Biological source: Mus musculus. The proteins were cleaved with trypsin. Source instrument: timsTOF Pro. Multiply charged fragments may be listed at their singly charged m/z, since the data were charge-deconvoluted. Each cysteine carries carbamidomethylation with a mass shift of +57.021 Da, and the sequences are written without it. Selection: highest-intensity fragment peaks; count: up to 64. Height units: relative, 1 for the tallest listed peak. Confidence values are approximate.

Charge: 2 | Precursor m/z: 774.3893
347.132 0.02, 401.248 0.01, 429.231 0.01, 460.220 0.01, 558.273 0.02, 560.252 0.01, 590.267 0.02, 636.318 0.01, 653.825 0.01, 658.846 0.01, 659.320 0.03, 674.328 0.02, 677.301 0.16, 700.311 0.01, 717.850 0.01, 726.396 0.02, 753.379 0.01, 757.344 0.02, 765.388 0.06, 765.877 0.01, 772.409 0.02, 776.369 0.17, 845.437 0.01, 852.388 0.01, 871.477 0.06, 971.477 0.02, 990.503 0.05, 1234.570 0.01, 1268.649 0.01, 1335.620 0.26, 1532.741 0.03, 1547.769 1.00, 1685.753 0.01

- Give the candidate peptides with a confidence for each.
  1. LVTDEK[hydroxyisobutyryl]VSDNWR [0.90]

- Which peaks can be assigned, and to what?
  * 590.267 = y_4
* 677.301 = y_5
* 776.369 = y_6
* 990.503 = y_7
* 1234.570 = y_9
* 1335.620 = y_10
* 717.850 = y_11 2+
* 429.231 = b_4
* 558.273 = b_5
* 772.409 = b_6
* 871.477 = b_7
* 765.388 = parent-H2O 2+
* 765.877 = parent-NH3 2+
* 1547.769 = parent
* 560.252 = int(TDEK[hydroxyisobutyryl])

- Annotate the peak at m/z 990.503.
  It is y_7 at m/z 990.503: the last 7 residues (KVSDNWR), charge 1+.

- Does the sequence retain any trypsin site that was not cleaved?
  None present.

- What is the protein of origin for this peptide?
  Low molecular weight phosphotyrosine protein phosphatase (Acp1, Q9D358), residues 30 to 41.

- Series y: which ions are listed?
  y4, y5, y6, y7, y9, y10 and y11.